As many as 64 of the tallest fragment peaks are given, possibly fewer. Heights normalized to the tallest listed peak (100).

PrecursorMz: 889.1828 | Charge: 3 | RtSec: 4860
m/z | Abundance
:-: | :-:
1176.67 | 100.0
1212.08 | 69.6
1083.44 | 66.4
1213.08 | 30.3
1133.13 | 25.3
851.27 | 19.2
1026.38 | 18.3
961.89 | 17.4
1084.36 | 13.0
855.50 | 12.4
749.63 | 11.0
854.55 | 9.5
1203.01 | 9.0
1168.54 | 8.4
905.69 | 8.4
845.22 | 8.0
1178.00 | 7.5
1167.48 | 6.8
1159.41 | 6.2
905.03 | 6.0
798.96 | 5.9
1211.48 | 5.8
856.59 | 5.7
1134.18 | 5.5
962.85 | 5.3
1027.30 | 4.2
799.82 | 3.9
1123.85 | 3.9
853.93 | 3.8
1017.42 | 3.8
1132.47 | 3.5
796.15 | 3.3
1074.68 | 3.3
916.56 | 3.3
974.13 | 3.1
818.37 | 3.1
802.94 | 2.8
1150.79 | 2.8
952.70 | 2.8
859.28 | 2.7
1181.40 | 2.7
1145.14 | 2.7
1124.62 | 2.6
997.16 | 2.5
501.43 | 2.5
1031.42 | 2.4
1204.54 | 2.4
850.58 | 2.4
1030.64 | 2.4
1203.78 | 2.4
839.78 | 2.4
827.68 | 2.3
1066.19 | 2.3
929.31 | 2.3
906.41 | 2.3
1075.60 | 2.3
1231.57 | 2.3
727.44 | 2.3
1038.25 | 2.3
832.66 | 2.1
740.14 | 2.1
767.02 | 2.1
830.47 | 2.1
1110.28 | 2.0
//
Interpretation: DKASVNEIVLVGGSTRIPRVQKLVS, probability 99%
PTMs: none | Formula: C116H205N35O36 | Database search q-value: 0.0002 | Protein match: Probable heat shock protein ssa2 (ssa2, O59855) | Species: Schizosaccharomyces pombe | Measured neutral mass: 2664.527 Da | Order not shown by the fragments: G12-R19, V20-V24
Interpreted peaks:
ion	m/z
y14 2+	749.63
y15 2+	798.96
y24-H2O 3+ or y24-NH3 3+	845.22
y24 3+	851.27
b24 3+	854.55
y16 2+	855.50
y17 2+	905.03
y18 2+	961.89
b19 2+	997.16
y19 2+	1026.38
y20 2+	1083.44
y21 2+	1133.13
b11	1168.54
y22 2+	1176.67
y23-H2O 2+ or y23-NH3 2+	1203.01
y23 2+	1212.08

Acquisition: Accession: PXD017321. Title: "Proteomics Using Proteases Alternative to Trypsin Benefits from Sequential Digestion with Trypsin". Sample origin: Schizosaccharomyces pombe OY26. Sample conditions: strain: oy26; material: whole cell lysate; extract: in-gel digest with AspN. For digestion, Asp-N was used. Acquisition: CID on LTQ Orbitrap Elite. Fragment m/z values are accurate only to about 0.5.